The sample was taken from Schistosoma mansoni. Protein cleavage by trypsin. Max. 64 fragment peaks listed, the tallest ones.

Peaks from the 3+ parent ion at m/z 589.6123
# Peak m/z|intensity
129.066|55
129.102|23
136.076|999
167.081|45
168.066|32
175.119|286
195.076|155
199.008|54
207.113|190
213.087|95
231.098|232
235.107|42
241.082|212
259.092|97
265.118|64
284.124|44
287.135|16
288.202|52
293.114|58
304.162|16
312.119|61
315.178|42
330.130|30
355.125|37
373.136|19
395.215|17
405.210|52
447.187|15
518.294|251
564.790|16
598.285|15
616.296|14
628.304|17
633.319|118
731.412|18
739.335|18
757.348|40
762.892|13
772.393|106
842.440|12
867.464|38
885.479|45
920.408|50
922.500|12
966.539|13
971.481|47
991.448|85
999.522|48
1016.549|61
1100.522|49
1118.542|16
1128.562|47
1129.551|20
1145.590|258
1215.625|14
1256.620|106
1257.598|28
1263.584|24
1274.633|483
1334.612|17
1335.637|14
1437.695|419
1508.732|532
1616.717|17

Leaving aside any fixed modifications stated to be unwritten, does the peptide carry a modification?
Nope.

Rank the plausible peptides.
EEAYEENIRDLTER
Estimated probability: 99%

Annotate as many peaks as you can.
| m/z | ion |
|---|---|
| 136.076 | imm. Y |
| 175.119 | y1 |
| 207.113 | internal AY-28 |
| 231.098 | a2 |
| 235.107 | internal AY |
| 241.082 | b2-18 |
| 259.092 | b2 |
| 265.118 | internal YE-28 |
| 287.135 | y2-17 |
| 293.114 | internal YE |
| 304.162 | y2 |
| 312.119 | b3-18 |
| 330.130 | b3 |
| 355.125 | internal EEN-18 |
| 373.136 | internal EEN |
| 395.215 | y6^2+ |
| 405.210 | y3 |
| 518.294 | y4 |
| 564.790 | y9-17^2+ |
| 616.296 | y5-17 |
| 633.319 | y5 |
| 772.393 | y6-17 |
| 885.479 | y7-17 |
| 999.522 | y8-17 |
| 1016.549 | y8 |
| 1128.562 | y9-17 |
| 1145.590 | y9 |
| 1256.620 | y10-18 |
| 1257.598 | y10-17 |
| 1274.633 | y10 |
| 1437.695 | y11 |
| 1508.732 | y12 |

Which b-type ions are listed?
b2 and b3.